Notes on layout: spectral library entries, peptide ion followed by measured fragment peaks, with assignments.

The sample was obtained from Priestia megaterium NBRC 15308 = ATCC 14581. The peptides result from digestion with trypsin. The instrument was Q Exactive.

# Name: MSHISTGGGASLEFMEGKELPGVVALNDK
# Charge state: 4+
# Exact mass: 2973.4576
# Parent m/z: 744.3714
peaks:
205.098	0.034
207.965	0.034
211.108	0.035
217.080	0.036
226.119	0.056
226.155	0.083
239.086	0.059
243.079	0.032 int(ME-H2O)
249.121	0.045
251.150	0.061 int(HI)
254.151	0.377 int(PGV)
261.090	0.083 int(ME)
262.139	0.196 y2
297.154	0.079 int(EGK-H2O)
299.061	0.247
301.058	0.185
315.166	0.096 int(EGK)
320.118	0.072
325.223	0.118
338.126	0.092 b3-H2O
353.218	0.057 int(PGVV)
356.138	0.422 b3
359.155	0.143 y3-NH3
362.027	0.043
371.122	0.066
376.182	0.412 y3
408.160	0.034 int(EFM)
414.195	0.042 int(ALND)
424.254	0.145 int(PGVVA)
427.201	0.041
428.250	0.074 y12+++
441.224	0.060 a4
444.204	0.035
462.233	0.070
469.222	0.118 b4
484.651	0.042
489.265	0.433 y4
539.281	0.092
556.252	0.055 b5
560.304	0.709 y5
577.265	0.060
631.318	0.042
657.306	0.087 b6
659.372	0.508 y6
660.732	0.059
758.439	0.088 y7
815.464	0.408 y8
828.370	0.128 b9
852.385	0.100
866.411	0.042
895.499	0.081
899.394	0.117 b10
900.383	0.041
912.515	1.000 y9
923.428	0.131
968.428	0.096 b11-H2O
986.437	0.112 b11
994.463	0.106
1000.596	0.061
1025.597	0.078 y10
1260.524	0.063
1375.611	0.075
1481.615	0.042
1672.829	0.043
2132.667	0.045
$$$$
Confidence: near certain